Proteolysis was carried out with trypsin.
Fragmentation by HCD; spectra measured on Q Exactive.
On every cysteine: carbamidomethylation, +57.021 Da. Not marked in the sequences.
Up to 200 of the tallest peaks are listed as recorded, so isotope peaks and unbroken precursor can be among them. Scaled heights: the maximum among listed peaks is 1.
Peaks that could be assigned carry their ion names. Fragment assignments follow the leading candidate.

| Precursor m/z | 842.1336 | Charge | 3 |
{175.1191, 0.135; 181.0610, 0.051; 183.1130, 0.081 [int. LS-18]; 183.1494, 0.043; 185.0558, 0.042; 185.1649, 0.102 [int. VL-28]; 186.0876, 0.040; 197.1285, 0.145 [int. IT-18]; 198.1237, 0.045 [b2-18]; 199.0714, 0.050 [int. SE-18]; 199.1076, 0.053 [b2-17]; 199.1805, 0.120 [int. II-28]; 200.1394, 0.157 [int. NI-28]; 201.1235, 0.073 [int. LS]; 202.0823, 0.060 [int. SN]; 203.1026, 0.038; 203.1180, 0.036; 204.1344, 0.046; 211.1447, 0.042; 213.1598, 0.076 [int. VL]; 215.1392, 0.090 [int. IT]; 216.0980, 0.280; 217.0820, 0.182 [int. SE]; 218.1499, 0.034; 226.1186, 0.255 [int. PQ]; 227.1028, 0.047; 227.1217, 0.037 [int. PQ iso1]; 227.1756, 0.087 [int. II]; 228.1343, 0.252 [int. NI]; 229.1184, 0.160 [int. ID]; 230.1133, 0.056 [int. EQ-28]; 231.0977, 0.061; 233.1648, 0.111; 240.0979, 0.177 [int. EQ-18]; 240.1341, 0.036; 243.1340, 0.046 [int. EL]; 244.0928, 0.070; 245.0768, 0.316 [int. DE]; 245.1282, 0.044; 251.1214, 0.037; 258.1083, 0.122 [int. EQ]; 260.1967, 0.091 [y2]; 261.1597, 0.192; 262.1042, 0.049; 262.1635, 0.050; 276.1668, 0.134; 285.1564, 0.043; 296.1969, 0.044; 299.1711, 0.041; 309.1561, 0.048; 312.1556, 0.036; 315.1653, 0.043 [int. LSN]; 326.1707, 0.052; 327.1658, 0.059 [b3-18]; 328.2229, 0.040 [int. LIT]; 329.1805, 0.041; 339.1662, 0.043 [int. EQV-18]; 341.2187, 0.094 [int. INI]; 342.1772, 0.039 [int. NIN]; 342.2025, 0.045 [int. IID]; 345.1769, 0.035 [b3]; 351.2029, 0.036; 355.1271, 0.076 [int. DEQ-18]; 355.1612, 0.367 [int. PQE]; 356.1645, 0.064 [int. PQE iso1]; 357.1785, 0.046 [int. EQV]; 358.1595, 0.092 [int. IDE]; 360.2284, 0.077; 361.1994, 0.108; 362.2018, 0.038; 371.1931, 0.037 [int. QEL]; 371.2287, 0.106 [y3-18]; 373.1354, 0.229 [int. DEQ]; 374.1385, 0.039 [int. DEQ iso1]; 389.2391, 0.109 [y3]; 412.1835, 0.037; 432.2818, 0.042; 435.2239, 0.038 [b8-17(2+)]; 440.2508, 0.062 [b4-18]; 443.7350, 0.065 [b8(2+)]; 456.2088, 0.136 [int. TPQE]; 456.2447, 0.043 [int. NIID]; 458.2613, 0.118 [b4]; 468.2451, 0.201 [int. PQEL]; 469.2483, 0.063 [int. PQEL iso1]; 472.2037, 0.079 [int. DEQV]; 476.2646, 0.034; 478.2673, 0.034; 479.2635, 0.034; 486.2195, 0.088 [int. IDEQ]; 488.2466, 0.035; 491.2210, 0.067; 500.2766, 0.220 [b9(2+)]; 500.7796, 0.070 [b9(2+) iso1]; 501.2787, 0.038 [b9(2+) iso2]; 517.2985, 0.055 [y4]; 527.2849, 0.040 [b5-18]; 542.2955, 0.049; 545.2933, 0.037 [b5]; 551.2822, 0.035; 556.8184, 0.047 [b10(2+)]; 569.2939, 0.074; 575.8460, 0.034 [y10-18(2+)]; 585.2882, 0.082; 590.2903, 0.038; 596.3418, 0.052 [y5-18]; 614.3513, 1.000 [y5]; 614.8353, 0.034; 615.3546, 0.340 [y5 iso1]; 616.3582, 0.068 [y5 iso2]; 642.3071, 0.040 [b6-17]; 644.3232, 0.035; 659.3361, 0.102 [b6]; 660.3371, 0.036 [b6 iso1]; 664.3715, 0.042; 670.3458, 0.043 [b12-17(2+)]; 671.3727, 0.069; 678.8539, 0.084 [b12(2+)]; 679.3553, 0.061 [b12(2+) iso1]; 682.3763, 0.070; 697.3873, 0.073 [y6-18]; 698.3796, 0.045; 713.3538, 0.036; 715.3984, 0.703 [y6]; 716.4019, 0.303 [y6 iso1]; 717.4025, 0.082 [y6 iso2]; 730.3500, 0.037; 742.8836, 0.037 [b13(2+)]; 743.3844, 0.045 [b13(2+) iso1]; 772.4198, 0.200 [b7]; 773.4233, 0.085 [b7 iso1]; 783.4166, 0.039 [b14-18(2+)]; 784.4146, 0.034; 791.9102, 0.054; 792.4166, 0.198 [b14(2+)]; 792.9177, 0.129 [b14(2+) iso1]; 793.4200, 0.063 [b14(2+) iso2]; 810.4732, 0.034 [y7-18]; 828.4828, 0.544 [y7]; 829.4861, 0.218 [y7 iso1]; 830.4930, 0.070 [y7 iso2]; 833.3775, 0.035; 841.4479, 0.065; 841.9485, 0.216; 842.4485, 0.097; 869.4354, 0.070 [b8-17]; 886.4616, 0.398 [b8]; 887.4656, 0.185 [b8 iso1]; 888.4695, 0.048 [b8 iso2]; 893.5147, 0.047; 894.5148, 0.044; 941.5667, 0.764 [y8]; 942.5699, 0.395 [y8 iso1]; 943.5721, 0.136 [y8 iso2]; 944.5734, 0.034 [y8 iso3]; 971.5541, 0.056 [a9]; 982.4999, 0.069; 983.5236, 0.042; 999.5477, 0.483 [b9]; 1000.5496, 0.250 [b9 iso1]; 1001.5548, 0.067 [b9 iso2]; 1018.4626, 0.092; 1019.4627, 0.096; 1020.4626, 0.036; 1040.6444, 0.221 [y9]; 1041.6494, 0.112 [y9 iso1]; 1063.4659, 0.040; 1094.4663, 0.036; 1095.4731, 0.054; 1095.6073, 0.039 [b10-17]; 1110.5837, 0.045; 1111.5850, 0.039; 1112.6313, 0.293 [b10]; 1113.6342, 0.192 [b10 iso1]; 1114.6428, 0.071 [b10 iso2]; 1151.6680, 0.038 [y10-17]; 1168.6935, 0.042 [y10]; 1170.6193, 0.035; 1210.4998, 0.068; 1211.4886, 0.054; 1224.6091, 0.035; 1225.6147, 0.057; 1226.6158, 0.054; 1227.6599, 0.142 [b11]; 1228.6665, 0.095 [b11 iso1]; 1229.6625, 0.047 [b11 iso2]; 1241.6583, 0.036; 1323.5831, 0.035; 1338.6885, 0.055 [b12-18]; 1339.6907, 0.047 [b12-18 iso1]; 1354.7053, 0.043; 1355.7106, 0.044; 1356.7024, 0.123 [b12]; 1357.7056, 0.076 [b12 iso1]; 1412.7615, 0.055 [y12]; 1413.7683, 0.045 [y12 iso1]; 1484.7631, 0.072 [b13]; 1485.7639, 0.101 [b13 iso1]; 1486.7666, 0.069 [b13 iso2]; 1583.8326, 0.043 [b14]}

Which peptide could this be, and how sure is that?
KSELSNINIIDEQVLITPQELK
Match probability: 99%

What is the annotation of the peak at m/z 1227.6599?
At m/z 1227.6599: b11, corresponding to the first 11 residues (KSELSNINIID), charge 1+.